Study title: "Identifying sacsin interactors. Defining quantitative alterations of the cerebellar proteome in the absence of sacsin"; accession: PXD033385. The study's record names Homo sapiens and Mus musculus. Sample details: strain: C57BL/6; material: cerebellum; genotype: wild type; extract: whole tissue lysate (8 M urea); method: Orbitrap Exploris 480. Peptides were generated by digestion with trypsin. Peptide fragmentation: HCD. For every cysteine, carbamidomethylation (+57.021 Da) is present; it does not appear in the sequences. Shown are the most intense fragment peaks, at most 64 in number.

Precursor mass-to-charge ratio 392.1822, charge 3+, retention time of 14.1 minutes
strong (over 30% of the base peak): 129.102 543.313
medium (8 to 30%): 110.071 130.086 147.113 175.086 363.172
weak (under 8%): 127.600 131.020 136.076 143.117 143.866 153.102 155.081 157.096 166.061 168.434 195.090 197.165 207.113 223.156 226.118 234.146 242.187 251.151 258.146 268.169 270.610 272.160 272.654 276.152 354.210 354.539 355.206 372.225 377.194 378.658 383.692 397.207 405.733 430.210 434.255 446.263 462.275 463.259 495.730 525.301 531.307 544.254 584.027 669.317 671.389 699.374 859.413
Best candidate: SPMCHQLSSK (very strong, 99%)
Modifications: only the fixed ones
Precursor error: -1.9 ppm
Explained intensity: 48%
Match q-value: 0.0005
Source protein: Diacylglycerol kinase zeta (Dgkz, Q80UP3)
Residues: 706-715
Observed mass: 1173.525 Da
Order taken from the database: H5-Q6, L7-S8
What each peak is: 129.102 y_1-H2O; 130.086 y_1-NH3; 147.113 y_1; 110.071 imm. H; 363.172 y_9(3+); 430.210 y_7(2+); 699.374 y_6; 157.096 a_2; 495.730 y_8(2+); 434.255 y_4; 544.254 y_9(2+); 234.146 y_2; 859.413 y_7; 272.654 y_5-H2O(2+)